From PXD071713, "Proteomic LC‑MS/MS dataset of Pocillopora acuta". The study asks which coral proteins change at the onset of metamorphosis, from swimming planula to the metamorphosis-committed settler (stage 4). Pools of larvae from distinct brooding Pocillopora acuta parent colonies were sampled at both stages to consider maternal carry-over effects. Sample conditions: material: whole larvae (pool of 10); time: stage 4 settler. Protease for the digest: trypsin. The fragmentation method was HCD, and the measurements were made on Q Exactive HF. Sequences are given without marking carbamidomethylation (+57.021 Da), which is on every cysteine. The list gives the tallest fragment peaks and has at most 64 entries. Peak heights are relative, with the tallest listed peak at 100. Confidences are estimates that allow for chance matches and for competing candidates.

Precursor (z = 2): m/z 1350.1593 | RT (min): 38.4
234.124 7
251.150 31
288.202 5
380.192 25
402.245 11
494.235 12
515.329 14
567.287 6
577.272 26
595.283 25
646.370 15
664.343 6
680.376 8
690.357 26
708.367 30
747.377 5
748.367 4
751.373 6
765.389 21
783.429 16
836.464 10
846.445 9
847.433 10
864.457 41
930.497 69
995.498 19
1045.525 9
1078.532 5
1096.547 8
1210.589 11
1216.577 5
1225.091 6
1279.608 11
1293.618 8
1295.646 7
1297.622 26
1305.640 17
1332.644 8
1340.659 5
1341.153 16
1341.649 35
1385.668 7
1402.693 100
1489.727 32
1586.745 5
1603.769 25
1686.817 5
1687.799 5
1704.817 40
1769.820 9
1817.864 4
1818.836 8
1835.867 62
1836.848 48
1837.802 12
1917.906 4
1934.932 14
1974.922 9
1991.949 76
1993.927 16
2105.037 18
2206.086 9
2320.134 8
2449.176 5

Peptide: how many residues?
23 amino acid residues.

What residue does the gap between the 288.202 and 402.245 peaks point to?
Measured gap 114.043 versus residue mass 114.043: a match to asparagine (N).

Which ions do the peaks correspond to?
1402.69	y11
1991.95	y17
930.50	y7
1835.87	y15
864.46	b8
1704.82	y14
1341.65	p-NH3²⁺
1489.73	y12
251.15	b2
708.37	b6
577.27	b5-H2O
1297.62	b12
690.36	b6-H2O
380.19	b3
1603.77	y13
595.28	b5
765.39	b7
995.50	b9
2105.04	y18
1305.64	y10
1341.15	p-H2O²⁺
783.43	y6
646.37	y5
1934.93	y16
515.33	y4
494.24	b4
402.25	y3
1210.59	b11
1279.61	b12-H2O
847.43	b8-NH3
836.46	a8
1045.53	y8
2206.09	y19
1974.92	y17-NH3
1769.82	b16
846.45	b8-H2O
1818.84	y15-NH3
680.38	a6
2320.13	y20
1293.62	y22²⁺
1096.55	b10
1385.67	y11-NH3
1225.09	y21²⁺
567.29	a5
288.20	y2
1687.80	y14-NH3
1078.53	b10-H2O
1216.58	y21-NH3²⁺
1686.82	y14-H2O
2449.18	y21
747.38	b7-H2O
1586.75	y13-NH3
1917.91	y16-NH3
748.37	b7-NH3

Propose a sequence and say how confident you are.
LHENTIGVMTNSPPYDFHMLNLR
Confidence in the match: secure

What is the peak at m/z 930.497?
Ion y7 is the peak at m/z 930.497: the last 7 residues (FHMLNLR), charge 1+.